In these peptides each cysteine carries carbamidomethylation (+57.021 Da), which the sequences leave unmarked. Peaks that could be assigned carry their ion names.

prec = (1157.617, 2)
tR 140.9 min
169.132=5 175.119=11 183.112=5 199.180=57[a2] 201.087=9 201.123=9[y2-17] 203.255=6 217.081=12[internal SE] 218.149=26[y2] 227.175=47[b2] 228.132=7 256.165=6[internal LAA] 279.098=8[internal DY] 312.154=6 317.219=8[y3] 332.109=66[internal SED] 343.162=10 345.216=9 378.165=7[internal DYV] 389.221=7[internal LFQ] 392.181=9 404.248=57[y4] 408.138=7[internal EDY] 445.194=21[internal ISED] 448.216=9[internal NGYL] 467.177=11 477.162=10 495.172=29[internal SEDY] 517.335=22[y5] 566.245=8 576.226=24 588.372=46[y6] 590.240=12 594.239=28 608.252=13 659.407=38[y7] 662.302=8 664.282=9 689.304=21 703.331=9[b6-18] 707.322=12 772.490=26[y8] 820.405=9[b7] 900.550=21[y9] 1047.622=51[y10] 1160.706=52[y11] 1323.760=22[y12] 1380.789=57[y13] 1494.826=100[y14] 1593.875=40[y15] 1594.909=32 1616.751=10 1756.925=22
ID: IISEDYVNGYLFQLAALSVAK
Probability correct: 0.99
Molecular formula: C108H168N24O32
Calculated monoisotopic mass: 2313.2256 Da
Bond coverage: 15 of 20
From protein: Peptide/opine/nickel uptake family ABC transporter, periplasmic substrate-binding protein (SPO0101, Q5LWP6)
Location: 451-471
Species: Ruegeria pomeroyi
Measured neutral mass: 2313.219 Da
Stretches of unproven order: S3-Y6, A20-K21

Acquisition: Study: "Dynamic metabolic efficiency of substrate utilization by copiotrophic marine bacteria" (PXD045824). Species listed for the study: Alteromonas macleodii and Ruegeria pomeroyi DSS-3. Conditions of this sample: strain: DSS-3; material: cells; medium: acetate. Enzyme: trypsin. Analysis was carried out on Orbitrap Fusion.